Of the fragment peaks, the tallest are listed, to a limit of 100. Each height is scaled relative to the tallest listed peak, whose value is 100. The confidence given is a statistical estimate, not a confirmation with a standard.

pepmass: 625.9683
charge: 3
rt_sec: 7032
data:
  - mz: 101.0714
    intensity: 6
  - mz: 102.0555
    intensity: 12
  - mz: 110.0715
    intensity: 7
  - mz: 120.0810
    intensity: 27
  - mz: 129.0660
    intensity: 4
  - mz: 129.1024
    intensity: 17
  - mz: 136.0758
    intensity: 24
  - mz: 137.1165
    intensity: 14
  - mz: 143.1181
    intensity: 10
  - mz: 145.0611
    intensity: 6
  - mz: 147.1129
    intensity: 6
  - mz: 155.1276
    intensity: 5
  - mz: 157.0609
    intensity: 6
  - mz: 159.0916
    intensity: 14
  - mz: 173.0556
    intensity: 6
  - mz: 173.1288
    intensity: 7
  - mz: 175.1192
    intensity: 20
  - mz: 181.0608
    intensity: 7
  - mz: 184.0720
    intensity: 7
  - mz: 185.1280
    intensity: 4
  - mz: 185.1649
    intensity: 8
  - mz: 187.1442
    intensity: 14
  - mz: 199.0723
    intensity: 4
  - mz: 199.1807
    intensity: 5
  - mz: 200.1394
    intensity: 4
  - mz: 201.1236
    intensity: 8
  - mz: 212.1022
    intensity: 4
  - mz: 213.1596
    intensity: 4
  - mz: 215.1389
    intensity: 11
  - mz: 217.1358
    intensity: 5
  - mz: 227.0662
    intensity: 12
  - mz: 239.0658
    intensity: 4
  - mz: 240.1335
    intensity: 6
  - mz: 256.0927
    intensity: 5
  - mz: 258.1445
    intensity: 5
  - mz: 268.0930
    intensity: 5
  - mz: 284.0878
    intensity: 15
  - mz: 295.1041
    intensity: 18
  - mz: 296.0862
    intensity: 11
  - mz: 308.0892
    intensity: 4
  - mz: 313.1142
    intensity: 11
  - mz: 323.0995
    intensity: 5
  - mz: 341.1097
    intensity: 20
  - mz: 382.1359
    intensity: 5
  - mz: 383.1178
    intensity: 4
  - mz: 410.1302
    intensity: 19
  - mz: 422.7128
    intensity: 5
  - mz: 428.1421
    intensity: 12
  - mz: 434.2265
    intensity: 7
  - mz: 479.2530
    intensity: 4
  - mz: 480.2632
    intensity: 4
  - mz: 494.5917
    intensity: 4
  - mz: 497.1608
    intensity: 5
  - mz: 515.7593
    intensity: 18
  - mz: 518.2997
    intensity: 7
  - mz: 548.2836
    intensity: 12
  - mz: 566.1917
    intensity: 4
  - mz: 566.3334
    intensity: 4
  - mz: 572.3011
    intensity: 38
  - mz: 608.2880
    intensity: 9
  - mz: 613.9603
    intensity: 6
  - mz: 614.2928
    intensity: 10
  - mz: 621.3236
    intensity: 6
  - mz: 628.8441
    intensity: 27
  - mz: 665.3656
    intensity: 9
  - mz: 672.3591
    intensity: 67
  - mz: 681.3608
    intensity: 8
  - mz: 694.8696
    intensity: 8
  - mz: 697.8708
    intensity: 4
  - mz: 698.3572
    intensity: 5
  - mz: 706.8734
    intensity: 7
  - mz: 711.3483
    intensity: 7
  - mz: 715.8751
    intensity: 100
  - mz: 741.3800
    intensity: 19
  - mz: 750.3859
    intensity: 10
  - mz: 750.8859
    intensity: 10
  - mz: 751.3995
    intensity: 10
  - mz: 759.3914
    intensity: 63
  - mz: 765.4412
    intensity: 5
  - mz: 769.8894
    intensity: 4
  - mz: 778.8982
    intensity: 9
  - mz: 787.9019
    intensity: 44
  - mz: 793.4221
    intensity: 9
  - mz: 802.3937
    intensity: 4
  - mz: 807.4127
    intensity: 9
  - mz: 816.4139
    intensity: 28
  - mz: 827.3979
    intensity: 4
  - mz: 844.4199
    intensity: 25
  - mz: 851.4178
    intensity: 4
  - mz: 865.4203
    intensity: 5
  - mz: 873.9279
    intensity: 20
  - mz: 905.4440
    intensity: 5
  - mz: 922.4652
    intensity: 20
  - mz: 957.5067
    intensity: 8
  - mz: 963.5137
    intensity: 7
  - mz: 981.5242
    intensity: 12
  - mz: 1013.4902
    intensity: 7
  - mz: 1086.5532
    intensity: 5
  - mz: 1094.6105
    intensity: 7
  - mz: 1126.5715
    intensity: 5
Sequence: EN(deam)GGSSSILYRYPFER (very high)
Modifications: deamidation on N2
Theoretical neutral mass: 1874.8799 Da
Mass error: +1.7 ppm
Matched intensity: 56%
Cleavages seen: 13 of 15
Organism: Homo sapiens
Stretches of unproven order: P13-E15
Peak labels: 102.06 a1, 120.08 F immonium, 136.08 Y immonium, 145.06 int. GS, 173.06 int. N(deam)G, 173.13 int. SI-CO, 175.12 y1, 201.12 int. SI, 227.07 b2-H2O, 284.09 b3-H2O, 341.11 b4-H2O, 428.14 b5-H2O, 434.23 y6^2, 515.76 y7^2, 548.28 y4, 572.30 y8^2, 628.84 y9^2, 672.36 y10^2, 706.87 y11-H2O^2, 711.35 y5, 715.88 y11^2, 750.39 y12-H2O^2, 750.89 y12-H2O^2 13C, 759.39 y12^2, 778.90 y13-H2O^2, 787.90 y13^2, 807.41 y14-H2O^2, 816.41 y14^2, 865.42 y15-NH3^2, 873.93 y15^2, 1013.49 y7-NH3, 1126.57 y8-NH3

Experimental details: The sample was prepared from Homo sapiens. Sample details: material: prostate tissue, FFPE radical prostatectomy; extract: whole cell protein extract, FASP digest; method: super-SILAC spike-in, SAX fractionation, Q Exactive. The proteins were cleaved with trypsin. Fragmentation mode: HCD.